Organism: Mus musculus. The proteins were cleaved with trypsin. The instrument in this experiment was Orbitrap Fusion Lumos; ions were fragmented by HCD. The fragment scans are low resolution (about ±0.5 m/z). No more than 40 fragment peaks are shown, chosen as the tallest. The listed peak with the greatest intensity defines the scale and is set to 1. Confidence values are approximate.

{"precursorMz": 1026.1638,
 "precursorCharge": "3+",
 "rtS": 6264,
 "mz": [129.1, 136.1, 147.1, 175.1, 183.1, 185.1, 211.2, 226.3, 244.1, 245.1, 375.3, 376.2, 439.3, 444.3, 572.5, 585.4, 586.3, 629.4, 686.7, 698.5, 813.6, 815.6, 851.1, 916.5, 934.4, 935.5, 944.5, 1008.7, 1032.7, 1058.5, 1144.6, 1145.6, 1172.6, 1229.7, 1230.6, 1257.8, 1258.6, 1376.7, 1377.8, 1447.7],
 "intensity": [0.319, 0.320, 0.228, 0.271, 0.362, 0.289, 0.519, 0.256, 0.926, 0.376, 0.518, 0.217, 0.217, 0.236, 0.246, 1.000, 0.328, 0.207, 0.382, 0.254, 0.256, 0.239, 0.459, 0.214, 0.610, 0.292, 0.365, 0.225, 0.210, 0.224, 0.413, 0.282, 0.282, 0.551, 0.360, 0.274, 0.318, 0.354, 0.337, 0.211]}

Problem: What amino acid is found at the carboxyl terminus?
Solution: K (lysine).

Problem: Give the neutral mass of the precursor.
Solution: The m/z less the proton mass (1.00728), all multiplied by 3, is 3075.470 Da.

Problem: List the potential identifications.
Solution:
- NGATGPHSPDPLLDEQAFGDLMDLPIMPK | 0.99

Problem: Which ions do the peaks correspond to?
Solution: 147.1 y(1) +K; 244.1 y(2) +P; 375.3 y(3) +M; 585.4 y(5) +PI; 698.5 y(6) +L; 813.6 y(7) +D; 944.5 y(8) +M; 1172.6 y(10) +DL; 1229.7 y(11) +G; 1376.7 y(12) +F; 1447.7 y(13) +A; 934.4 b(10); 1144.6 b(12) +PL; 1257.8 b(13) +L; 629.4 b(13)(2+); 686.7 b(14)(2+) +D; 815.6 b(16)(2+) +EQ; 851.1 b(17)(2+) +A; 129.1 y(1)-H2O; 916.5 b(10)-H2O; 226.3 y(2)-H2O or b(3)-NH3; 586.3 y(5) isotope; 935.5 b(10) isotope; 1145.6 b(12) isotope; 1230.6 y(11) isotope; 1377.8 y(12) isotope

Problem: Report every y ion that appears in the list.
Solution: y1, y2, y3, y5, y6, y7, y8, y10, y11, y12 and y13.

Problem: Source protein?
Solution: Cdc42 effector protein 4 (Cdc42ep4, Q9JM96), residues 158 to 186.

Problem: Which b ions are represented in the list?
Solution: b10, b12, b13, b14, b16 and b17.